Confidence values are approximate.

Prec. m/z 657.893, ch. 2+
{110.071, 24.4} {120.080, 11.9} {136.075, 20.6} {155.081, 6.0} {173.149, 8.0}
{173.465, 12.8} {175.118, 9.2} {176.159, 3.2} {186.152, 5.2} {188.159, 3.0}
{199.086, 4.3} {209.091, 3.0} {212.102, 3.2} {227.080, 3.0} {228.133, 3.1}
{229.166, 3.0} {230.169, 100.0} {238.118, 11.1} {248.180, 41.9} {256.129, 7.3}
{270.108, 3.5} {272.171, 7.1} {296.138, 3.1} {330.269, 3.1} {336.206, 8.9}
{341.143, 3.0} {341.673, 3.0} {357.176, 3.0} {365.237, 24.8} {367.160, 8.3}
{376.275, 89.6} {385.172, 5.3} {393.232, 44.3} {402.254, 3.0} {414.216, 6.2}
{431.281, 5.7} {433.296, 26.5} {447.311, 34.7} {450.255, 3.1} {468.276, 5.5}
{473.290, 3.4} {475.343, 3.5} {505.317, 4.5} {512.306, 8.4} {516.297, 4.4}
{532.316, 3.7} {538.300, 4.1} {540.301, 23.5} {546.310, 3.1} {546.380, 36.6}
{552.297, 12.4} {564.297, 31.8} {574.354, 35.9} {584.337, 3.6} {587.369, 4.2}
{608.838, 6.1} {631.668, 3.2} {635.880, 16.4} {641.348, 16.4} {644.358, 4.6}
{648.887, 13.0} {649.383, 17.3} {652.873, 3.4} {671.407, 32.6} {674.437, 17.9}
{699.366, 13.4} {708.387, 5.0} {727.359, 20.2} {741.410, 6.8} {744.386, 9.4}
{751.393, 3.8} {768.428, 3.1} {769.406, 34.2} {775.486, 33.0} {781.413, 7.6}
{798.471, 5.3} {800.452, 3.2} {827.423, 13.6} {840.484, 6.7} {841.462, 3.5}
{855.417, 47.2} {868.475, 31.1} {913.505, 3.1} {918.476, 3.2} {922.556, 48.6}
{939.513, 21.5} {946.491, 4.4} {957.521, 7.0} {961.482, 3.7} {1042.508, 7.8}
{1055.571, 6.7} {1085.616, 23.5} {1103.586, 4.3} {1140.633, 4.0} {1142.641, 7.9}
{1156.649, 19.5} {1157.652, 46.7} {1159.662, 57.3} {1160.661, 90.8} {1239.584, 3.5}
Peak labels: 376.28 = y1 +K(+229.16) | 447.31 = y2 +A | 546.38 = y3 +V | 674.44 = y4 +Q | 775.49 = y5 +T | 922.56 = y6 +F | 393.23 = b1 +(+229.16)-Y | 540.30 = b2 +F | 641.35 = b3 +T | 769.41 = b4 +Q | 868.48 = b5 +V | 939.51 = b6 +A | 751.39 = b4-H2O | 365.24 = a1 | 512.31 = a2 | 741.41 = a4 | 840.48 = a5 | 648.89 = precursor-H2O^2 | 649.38 = precursor-NH3^2 | 120.08 = imm(F) | 136.08 = imm(Y) | 230.17 = intact tag
Suggested sequence: (+229.16)-YFTQVAK(+229.16)
Posterior probability: 99%
Chemical formula: C57[13C]8H101N11[15N]2O15
Calculated monoisotopic mass: 1313.7749 Da
Intensity explained: 43%
Bond coverage: 6 of 6
Source protein: cystathionine gamma-lyase (CTHT_0061090, G0SF78)
Location: 124-130
Order taken from the database: none

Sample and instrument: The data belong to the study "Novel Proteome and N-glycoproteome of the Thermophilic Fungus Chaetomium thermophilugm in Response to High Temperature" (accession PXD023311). Taxon: Thermochaetoides thermophila. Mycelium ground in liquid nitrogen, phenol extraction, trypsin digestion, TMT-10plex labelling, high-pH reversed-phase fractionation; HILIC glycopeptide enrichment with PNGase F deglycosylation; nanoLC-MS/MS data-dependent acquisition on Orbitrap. Sample details: strain: CGMCC 3.17990; material: mycelium; medium: CCM medium; time: 3 days growth; temperature: 30, 50 and 55 °C mixed in one TMT set; fraction: 5. Peptides were generated by digestion with trypsin. The fragmentation method was HCD, and the measurements were made on Q Exactive Plus.